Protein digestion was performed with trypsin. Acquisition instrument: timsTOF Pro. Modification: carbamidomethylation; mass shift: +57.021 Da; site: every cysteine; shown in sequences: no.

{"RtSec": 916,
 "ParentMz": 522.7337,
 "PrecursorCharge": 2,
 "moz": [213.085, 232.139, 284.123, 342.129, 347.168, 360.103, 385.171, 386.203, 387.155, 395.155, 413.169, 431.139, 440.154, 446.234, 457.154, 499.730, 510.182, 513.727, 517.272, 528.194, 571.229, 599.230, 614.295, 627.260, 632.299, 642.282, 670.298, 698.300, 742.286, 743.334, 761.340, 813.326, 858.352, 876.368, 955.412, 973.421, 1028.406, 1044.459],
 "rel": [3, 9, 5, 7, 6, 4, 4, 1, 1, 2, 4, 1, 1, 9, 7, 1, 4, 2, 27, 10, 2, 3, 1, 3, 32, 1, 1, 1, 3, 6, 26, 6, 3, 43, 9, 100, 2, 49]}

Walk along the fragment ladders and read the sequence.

At charge 2+, a precursor m/z of 522.7337 gives a neutral mass of 1043.453 Da.

Series: y; read from: C-terminus; start: water plus a proton (19.018):
y2 232.139: +213.121 = a gap that may be G + R, or N + V (this step gives no order)
y3 347.168: +115.029 = D
y4 446.234: +99.066 = V
y5 517.272: +71.038 = A
y6 632.299: +115.027 = D
y7 761.340: +129.041 = E
y8 876.368: +115.028 = D
y9 973.421: +97.053 = P
Remaining mass between the last y ion and MH+: 71.04 = A

Start at 1.007 (a proton) and follow the b series from the N-terminus:
b? 284.123: +283.116 = a gap that may be P + W (this step gives no order)
b? 413.169: +129.046 = E
b? 528.194: +115.025 = D
b? 599.230: +71.036 = A
b? 698.300: +99.070 = V
b? 813.326: +115.026 = D
(MH+ - H2O) less the final b ion: 213.12 = a gap that may be G + R, or N + V (this step gives no order)

Combined: APDEDAVD(213.121 Da). These steps give only the mass of each gap.

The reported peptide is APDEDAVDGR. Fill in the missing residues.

Gap 213.121 -> GR (213.123)
Total: 1043.452 Da calculated, 1043.453 Da from the precursor.

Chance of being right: 0.99
Peak identities:
m/z 213.09: PD internal
m/z 232.14: y2
m/z 284.12: b3
m/z 342.13: PDE internal
m/z 347.17: y3
m/z 360.10: DED internal
m/z 385.17: a4
m/z 395.16: b4-H2O
m/z 413.17: b4
m/z 431.14: DEDA internal
m/z 446.23: y4
m/z 457.15: PDED internal
m/z 510.18: b5-H2O
m/z 513.73: prec-H2O++
m/z 517.27: y5
m/z 528.19: b5
m/z 599.23: b6
m/z 614.30: y6-H2O
m/z 627.26: PDEDAV internal
m/z 632.30: y6
m/z 698.30: b7
m/z 743.33: y7-H2O
m/z 761.34: y7
m/z 813.33: b8
m/z 858.35: y8-H2O
m/z 876.37: y8
m/z 955.41: y9-H2O
m/z 973.42: y9
m/z 1044.46: prec